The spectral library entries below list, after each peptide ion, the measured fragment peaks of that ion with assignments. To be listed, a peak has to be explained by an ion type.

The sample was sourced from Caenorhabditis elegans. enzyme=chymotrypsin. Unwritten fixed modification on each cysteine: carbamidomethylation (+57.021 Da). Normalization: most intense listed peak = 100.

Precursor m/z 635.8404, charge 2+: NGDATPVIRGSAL
132.1020 2 y1
144.0770 2 a2
155.0454 2 b2-NH3
159.0764 1 SA internal
169.1337 2 PV-CO internal
172.0719 13 b2
185.1650 2 VI-CO internal
197.1287 3 PV internal
198.0876 2 GSA-H2O internal
213.1600 2 VI internal
216.0981 2 GSA internal
244.0932 2 GDA internal
269.0887 3 b3-H2O
287.0992 13 b3
340.1255 1 b4-H2O
345.1414 1 GDAT internal
358.1364 4 b4
441.1740 3 b5-H2O
459.1846 1 b5
466.3147 3 PVIR internal
486.2669 2 y5-NH3
503.2950 5 y5
616.3789 6 y6
715.4481 5 y7
794.4898 2 y8-H2O
812.5010 100 y8
913.5487 16 y9
966.5734 2 y10-H2O
984.5850 14 y10
1099.6111 5 y11
1156.6351 1 y12
Match probability: 99%